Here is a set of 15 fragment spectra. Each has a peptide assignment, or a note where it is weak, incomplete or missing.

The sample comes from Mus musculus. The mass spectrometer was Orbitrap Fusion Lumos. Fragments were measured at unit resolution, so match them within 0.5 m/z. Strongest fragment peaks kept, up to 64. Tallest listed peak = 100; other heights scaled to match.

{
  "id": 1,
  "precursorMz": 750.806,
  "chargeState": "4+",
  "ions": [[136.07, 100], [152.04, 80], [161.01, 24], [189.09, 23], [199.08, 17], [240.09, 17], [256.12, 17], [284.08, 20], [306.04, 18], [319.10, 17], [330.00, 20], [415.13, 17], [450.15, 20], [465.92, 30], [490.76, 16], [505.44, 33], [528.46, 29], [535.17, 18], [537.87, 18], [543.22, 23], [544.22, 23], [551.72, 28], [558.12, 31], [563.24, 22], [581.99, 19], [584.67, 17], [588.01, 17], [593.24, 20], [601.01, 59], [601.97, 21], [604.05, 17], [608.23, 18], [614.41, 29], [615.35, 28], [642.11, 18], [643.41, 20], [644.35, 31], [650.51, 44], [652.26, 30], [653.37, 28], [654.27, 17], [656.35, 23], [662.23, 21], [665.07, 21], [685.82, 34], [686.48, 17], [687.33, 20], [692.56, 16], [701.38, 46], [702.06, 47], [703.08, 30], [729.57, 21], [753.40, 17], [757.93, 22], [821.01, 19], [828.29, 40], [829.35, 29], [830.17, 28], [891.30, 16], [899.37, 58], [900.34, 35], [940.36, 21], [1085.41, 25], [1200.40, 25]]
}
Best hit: TSPADHGGS[Phospho]VGS[Phospho]ESGGSAVDSVAGEHSVSGR
Probability correct: 25%
Not ruled out: TSPADHGGS[Phospho]VGSES[Phospho]GGSAVDSVAGEHSVSGR (20%); TS[Phospho]PADHGGSVGS[Phospho]ESGGSAVDSVAGEHSVSGR (15%); TS[Phospho]PADHGGSVGSES[Phospho]GGSAVDSVAGEHSVSGR (10%)
What each peak is (best match):
  161.01 a2
  189.09 b2
  319.10 y3
  450.15 y9^2
  505.44 y16^3
  543.22 y11^2
  558.12 b12-98^2
  642.11 y6
  650.51 y13^2
  652.26 y20^3
  685.82 y14^2
  729.57 y15^2
  757.93 y16^2
  828.29 y8
  891.30 b10-98
  899.37 y9
  900.34 y9+i
  1085.41 y11
  1200.40 y12

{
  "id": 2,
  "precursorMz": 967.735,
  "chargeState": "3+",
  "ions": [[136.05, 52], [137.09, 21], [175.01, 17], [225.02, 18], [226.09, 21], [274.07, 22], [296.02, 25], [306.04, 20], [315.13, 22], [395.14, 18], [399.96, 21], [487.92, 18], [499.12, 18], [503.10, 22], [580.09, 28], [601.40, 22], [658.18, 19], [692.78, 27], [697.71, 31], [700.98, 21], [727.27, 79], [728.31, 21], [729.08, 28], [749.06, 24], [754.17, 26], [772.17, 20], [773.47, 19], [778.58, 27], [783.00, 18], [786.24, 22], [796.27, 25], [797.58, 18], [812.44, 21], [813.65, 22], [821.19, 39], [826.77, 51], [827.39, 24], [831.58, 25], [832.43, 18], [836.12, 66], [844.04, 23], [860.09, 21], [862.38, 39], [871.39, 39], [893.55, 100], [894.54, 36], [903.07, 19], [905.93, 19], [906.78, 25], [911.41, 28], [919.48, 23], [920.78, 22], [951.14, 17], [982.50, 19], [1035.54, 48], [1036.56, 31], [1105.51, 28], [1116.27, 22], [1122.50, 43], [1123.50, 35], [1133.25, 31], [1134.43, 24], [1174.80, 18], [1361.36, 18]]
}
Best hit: SRDESASETSTPS[Phospho]EHSAAPS[Phospho]PQVEVR
Probability correct: 65%
Not ruled out: SRDESASETSTPSEHS[Phospho]AAPS[Phospho]PQVEVR (10%); SRDESASETST[Phospho]PSEHSAAPS[Phospho]PQVEVR (5%)
What each peak is (best match):
  175.01 y1
  226.09 b2-18
  274.07 y2
  727.27 y6
  728.31 y6+i
  778.58 y14-98^2
  796.27 y7-98
  827.39 y14^2
  836.12 b16-98^2
  862.38 b8
  871.39 b17-98^2
  893.55 y8-98
  906.78 b18-98^2
  911.41 b17-18^2
  920.78 b17^2 or y17-98^2
  1035.54 y10-98
  1036.56 y10-98+i
  1122.50 y11-98
  1123.50 y11-98+i
  1133.25 y10

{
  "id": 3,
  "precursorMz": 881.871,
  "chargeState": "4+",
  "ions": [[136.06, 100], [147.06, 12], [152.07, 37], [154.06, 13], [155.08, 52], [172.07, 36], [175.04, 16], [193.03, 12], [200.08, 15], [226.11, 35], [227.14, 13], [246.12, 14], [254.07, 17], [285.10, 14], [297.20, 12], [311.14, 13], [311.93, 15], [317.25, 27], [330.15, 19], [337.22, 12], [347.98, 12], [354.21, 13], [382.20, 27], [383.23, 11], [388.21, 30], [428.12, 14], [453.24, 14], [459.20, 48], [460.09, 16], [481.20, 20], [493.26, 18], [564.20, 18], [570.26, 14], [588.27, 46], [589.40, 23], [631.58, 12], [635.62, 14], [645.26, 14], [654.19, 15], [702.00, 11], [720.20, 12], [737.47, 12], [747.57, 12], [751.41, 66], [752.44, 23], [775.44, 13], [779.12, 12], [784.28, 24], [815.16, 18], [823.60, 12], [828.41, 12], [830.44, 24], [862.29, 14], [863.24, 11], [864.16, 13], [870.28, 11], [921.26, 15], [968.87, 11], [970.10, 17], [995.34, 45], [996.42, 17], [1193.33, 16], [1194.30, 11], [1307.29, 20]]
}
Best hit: none found

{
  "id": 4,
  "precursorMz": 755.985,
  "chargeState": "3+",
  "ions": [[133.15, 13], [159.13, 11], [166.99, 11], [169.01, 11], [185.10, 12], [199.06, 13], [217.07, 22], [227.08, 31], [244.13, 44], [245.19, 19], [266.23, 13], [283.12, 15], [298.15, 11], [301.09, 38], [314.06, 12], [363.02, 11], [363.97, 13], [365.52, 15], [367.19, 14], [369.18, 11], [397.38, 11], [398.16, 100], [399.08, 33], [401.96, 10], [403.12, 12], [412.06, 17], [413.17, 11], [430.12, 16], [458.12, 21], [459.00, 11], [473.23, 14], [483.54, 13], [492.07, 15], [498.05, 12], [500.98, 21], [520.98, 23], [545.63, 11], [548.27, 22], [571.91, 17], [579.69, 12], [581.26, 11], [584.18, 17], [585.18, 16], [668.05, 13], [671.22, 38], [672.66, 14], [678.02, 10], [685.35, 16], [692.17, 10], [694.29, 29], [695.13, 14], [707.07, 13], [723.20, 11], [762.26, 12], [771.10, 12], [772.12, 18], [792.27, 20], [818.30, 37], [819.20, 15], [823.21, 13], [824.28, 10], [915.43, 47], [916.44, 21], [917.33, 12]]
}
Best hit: unidentified

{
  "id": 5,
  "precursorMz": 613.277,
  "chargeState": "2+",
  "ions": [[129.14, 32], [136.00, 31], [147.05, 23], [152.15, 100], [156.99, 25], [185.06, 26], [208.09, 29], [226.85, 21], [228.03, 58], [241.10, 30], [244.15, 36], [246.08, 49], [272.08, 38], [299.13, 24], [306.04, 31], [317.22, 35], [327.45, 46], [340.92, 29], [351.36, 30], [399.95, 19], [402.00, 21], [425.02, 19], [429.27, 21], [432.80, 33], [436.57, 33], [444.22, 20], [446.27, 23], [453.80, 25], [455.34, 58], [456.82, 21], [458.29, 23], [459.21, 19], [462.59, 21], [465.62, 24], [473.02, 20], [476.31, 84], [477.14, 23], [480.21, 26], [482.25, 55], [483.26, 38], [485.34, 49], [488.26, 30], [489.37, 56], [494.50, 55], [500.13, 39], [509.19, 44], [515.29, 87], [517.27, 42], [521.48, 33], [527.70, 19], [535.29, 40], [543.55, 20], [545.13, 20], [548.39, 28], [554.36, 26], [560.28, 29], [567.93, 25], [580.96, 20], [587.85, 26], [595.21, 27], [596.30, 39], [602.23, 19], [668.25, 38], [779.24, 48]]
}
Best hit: SSAAIQNET[Phospho]PK
Probability correct: 99%
Not ruled out: none close
PTMs: phosphorylation on T9; Theoretical neutral mass: 1224.5387 Da; Intensity explained: 19%; Order taken from the database: S1-A3, I5-Q6, P10-K11
What each peak is:
  129.14 y1-18
  147.05 y1 or a2
  156.99 b2-18
  228.03 b3-18
  244.15 y2
  246.08 b3
  299.13 b4-18
  317.22 b4
  425.02 y3
  455.34 y7^2
  554.36 y4
  668.25 y5

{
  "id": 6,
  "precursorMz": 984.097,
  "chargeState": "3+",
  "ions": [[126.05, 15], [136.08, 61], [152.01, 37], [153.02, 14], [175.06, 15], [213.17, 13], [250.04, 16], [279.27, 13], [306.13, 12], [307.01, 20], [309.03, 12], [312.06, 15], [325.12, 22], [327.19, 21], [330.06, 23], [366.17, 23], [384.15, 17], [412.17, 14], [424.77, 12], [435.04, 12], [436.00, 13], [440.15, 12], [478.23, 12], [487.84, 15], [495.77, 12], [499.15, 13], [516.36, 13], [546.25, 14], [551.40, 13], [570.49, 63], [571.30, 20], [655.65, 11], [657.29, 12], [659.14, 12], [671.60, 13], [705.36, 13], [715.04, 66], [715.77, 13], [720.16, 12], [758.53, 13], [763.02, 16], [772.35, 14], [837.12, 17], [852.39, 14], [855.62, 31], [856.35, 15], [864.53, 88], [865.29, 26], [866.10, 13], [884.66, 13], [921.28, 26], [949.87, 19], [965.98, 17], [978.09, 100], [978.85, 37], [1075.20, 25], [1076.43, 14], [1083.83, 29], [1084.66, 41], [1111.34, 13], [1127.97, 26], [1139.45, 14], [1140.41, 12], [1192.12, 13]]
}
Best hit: QS[Phospho]SGEQSPDGGLPSDSSDGQGERPLNLR
Probability correct: 55%
Not ruled out: QSS[Phospho]GEQSPDGGLPSDSSDGQGERPLNLR (30%); QSSGEQS[Phospho]PDGGLPSDSSDGQGERPLNLR (10%)
What each peak is (best match):
  175.06 y1
  366.17 b3-17
  440.15 b4
  570.49 y10^2
  671.60 y12^2
  715.04 y13^2
  772.35 y14^2
  855.62 y16-18^2
  864.53 y16^2
  921.28 y17^2
  949.87 b20-98^2 or y18^2
  1127.97 y22^2
  1139.45 y10
  1140.41 y10+i

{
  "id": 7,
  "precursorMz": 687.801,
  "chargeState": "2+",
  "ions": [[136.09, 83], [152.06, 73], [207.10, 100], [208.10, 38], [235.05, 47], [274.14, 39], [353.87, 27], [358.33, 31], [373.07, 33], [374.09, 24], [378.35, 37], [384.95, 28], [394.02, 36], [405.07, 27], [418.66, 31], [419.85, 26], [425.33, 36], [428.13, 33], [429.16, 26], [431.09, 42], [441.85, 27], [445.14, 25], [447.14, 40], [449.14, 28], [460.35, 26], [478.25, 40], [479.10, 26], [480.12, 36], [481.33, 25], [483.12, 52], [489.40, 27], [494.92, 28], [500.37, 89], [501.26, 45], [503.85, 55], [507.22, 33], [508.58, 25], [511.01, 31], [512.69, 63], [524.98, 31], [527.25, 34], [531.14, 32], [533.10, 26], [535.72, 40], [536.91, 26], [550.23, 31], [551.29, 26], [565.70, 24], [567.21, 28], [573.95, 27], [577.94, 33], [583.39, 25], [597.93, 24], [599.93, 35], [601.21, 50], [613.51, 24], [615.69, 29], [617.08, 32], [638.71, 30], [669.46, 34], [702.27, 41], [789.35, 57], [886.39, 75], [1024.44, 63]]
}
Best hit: AYSS[Phospho]PSTTPEVR
Probability correct: 95%
Not ruled out: none close
PTMs: phosphorylation on S4; Theoretical neutral mass: 1373.5864 Da; Intensity explained: 27%; Order taken from the database: A1-Y2, P9-E10, V11-R12
What each peak is:
  136.09 imm. Y
  207.10 a2
  235.05 b2
  274.14 y2
  500.37 y4
  527.25 y9^2
  601.21 y5
  638.71 p-98^2
  702.27 y6
  789.35 y7
  886.39 y8

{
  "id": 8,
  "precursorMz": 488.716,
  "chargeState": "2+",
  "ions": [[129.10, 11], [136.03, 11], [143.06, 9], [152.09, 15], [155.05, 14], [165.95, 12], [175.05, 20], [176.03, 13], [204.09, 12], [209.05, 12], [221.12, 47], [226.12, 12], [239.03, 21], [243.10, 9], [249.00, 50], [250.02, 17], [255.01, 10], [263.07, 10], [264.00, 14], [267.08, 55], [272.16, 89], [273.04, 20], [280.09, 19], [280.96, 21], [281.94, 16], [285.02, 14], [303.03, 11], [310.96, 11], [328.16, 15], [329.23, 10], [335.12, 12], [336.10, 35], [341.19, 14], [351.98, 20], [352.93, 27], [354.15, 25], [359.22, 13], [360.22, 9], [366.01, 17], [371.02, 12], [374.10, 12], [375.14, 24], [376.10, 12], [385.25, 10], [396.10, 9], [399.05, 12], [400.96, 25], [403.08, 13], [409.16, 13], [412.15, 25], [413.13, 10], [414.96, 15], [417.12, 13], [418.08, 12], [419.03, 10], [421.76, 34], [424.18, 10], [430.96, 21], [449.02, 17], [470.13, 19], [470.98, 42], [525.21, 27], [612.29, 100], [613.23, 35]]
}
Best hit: EHSLAS[Phospho]PR
Probability correct: 95%
Not ruled out: none close
PTMs: phosphorylation on S6; Theoretical neutral mass: 975.4175 Da; Intensity explained: 37%; Order taken from the database: E1-H2, S3-S6
What each peak is:
  175.05 y1
  239.03 a2
  249.00 b2-18
  267.08 b2
  272.16 y2
  336.10 b3-18
  341.19 y3-98
  412.15 y4-98
  413.13 y4-98+i
  525.21 y5-98
  612.29 y6-98
  613.23 y6-98+i

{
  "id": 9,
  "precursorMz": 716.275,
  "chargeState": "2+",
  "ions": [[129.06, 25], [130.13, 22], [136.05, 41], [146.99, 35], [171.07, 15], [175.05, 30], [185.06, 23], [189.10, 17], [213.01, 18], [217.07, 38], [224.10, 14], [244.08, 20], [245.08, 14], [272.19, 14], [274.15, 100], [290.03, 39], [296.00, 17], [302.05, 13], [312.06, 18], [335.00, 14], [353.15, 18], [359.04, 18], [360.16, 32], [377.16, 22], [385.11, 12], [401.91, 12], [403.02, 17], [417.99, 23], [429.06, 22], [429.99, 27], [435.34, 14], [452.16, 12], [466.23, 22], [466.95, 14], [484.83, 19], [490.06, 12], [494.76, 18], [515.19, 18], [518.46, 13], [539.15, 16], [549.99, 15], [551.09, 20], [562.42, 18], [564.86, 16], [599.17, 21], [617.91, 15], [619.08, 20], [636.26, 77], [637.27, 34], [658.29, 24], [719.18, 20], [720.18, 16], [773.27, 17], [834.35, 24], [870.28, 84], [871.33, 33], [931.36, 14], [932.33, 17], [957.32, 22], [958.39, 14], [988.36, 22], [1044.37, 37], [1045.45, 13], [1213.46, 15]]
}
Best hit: TDEGPDT[Phospho]PSYNR
Probability correct: 98%
Not ruled out: none close
PTMs: phosphorylation on T7; Theoretical neutral mass: 1430.5351 Da; Intensity explained: 30%; Order taken from the database: T1-D2, E3-G4, D6-T7, Y10-N11
What each peak is:
  136.05 imm. Y
  175.05 y1
  189.10 a2
  217.07 b2
  272.19 y2-17
  360.16 y6-98^2
  385.11 b4-18
  403.02 b4
  452.16 y3
  515.19 y8^2
  539.15 y4
  636.26 y5
  637.27 y5+i
  719.18 y6-98
  834.35 y7-98
  931.36 y8-98
  932.33 y7
  988.36 y9-98

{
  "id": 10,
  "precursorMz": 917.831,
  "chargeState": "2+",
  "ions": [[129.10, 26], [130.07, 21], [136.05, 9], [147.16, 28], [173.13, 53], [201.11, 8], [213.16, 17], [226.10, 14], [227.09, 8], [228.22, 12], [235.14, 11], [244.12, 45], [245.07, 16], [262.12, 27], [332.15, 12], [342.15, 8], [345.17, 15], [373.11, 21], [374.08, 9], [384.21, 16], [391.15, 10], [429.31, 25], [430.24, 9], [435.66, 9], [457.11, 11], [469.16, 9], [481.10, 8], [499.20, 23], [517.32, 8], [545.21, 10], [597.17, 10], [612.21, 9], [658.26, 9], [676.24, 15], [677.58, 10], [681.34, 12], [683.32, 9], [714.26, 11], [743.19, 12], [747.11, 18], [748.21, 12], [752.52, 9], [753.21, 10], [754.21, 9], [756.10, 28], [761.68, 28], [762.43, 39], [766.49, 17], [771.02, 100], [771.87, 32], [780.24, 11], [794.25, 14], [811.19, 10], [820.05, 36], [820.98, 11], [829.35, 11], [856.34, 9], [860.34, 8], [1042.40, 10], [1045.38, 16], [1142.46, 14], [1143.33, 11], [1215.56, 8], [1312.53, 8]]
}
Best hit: RASS[Phospho]DLS[Phospho]IASS[Phospho]EEDK
Probability correct: 45%
Not ruled out: RASS[Phospho]DLS[Phospho]IAS[Phospho]SEEDK (25%); RAS[Phospho]SDLS[Phospho]IASS[Phospho]EEDK (15%); RAS[Phospho]SDLS[Phospho]IAS[Phospho]SEEDK (10%)
What each peak is (best match):
  129.10 a1 or y1-18
  147.16 y1
  228.22 b2
  244.12 y2-18
  262.12 y2
  373.11 y3-18
  384.21 b4-98
  391.15 y3
  499.20 b5-98
  597.17 b5
  612.21 b6-98
  676.24 y6-98
  860.34 y8-98 or b7-17

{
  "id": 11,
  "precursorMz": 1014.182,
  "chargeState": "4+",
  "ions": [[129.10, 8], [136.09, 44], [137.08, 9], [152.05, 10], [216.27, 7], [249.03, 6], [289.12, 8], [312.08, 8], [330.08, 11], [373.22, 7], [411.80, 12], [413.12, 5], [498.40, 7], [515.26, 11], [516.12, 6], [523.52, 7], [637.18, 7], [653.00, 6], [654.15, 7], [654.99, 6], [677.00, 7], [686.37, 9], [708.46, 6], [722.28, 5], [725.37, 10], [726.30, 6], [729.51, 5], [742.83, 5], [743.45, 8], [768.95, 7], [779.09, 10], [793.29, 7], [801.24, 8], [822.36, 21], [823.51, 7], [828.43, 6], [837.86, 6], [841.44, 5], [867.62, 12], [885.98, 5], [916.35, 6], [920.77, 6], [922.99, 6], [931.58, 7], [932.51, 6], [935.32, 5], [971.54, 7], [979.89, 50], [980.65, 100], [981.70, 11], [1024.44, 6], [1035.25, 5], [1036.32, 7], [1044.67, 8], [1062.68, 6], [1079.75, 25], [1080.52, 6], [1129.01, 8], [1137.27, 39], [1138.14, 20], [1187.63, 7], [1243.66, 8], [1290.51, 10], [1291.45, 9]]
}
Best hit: not identified

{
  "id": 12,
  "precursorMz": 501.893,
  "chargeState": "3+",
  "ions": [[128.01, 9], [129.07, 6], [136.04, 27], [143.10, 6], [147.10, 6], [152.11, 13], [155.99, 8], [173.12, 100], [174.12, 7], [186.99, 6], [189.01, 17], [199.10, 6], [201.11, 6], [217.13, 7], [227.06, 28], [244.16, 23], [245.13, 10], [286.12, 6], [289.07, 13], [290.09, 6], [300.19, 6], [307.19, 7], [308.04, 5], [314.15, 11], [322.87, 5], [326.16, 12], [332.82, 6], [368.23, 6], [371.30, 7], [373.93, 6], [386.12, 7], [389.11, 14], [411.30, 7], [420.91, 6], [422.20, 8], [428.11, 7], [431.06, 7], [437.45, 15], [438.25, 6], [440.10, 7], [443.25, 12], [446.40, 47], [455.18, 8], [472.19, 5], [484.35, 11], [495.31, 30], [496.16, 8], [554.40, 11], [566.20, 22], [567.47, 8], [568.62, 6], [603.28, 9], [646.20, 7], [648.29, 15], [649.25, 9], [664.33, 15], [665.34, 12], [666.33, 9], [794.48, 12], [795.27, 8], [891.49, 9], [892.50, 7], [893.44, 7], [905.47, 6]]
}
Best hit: SIS[Phospho]FPEVPRS[Phospho]PK
Probability correct: 95%
Not ruled out: none close
PTMs: phosphorylation on S3 and phosphorylation on S10; Theoretical neutral mass: 1502.6572 Da; Intensity explained: 44%; Order taken from the database: S1-I2, P5-E6
What each peak is:
  147.10 y1
  173.12 a2
  201.11 b2
  227.06 y2-17
  244.16 y2
  368.23 b3
  371.30 b6^2
  411.30 y3
  446.40 y8-98^2 or y7^2
  495.31 y8^2
  566.20 y5-98
  567.47 y4
  603.28 y10-98^2
  664.33 y5
  794.48 y7-98
  891.49 y8-98

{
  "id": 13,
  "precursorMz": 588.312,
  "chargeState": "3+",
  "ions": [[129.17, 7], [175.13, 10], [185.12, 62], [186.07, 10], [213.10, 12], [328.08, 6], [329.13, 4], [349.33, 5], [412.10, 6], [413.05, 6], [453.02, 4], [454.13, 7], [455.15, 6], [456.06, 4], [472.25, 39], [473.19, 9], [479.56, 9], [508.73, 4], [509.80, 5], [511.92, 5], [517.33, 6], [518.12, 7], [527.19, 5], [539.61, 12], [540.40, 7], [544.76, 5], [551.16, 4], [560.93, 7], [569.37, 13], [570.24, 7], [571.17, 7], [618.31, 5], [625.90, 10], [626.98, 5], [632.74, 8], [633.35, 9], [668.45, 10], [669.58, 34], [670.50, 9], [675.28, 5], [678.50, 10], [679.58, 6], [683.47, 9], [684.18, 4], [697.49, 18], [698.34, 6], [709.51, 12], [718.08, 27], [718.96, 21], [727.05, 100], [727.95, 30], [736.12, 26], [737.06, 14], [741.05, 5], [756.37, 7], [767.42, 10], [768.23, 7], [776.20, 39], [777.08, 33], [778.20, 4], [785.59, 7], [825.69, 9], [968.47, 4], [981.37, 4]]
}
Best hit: LVDSLSQRS[Phospho]PKPSLR
Probability correct: 75%
Not ruled out: LVDSLS[Phospho]QRSPKPSLR (25%)
What each peak is (best match):
  175.13 y1
  185.12 a2
  213.10 b2
  328.08 b3
  349.33 y6^2
  472.25 y4
  473.19 y4+i
  479.56 y12^3
  569.37 y10-98^2
  618.31 y10^2
  625.90 y11-98^2
  669.58 y12-98^2
  697.49 y6
  698.34 y6+i
  709.51 y12-18^2
  727.05 y13-98^2
  776.20 y13^2
  825.69 y14^2
  968.47 b9-98

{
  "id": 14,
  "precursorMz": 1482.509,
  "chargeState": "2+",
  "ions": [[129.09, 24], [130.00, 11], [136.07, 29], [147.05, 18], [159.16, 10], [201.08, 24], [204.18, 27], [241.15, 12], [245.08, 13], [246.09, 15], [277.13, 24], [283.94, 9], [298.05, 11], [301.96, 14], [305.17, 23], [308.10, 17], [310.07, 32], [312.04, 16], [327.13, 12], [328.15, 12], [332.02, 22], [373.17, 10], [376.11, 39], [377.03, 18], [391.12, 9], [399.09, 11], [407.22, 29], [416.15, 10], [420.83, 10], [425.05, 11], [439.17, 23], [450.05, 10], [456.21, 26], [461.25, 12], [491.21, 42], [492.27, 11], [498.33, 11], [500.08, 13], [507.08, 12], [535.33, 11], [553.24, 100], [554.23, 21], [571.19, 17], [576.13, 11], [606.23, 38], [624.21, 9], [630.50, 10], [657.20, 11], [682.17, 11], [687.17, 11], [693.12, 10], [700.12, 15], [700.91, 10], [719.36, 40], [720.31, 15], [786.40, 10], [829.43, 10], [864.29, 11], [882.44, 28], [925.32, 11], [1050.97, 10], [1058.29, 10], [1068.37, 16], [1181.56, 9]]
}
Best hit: GDAET[Phospho]DEEDDYDDDDDWYLDDATGK as its M+1 isotope
Probability correct: 95%
Not ruled out: none close
PTMs: phosphorylation on T5; Theoretical neutral mass: 2961.9986 Da; Intensity explained: 36%; Order taken from the database: G1-E4, T5-D16
What each peak is:
  129.09 y1-18
  136.07 imm. Y
  147.05 y1
  159.16 imm. W
  204.18 y2
  305.17 y3
  373.17 b4
  376.11 y4
  456.21 b5-98
  491.21 y5
  492.27 y5+i
  571.19 b6-98
  606.23 y6
  719.36 y7
  720.31 y7+i
  882.44 y8
  1068.37 y9

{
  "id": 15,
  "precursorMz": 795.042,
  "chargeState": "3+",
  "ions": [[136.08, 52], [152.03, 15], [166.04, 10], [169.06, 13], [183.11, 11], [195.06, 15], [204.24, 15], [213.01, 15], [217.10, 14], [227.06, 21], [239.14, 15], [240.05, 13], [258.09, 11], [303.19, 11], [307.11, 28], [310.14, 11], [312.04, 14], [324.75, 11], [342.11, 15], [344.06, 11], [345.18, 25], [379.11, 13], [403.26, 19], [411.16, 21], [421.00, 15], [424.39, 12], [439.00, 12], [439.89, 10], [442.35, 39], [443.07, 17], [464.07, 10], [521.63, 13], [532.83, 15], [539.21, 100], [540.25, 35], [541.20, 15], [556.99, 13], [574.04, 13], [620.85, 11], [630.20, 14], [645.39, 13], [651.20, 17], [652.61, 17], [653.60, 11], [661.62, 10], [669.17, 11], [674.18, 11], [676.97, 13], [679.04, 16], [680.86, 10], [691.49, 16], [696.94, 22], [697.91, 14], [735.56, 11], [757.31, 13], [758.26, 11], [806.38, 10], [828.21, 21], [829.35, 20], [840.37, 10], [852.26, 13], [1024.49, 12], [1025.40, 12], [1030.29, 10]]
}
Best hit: none found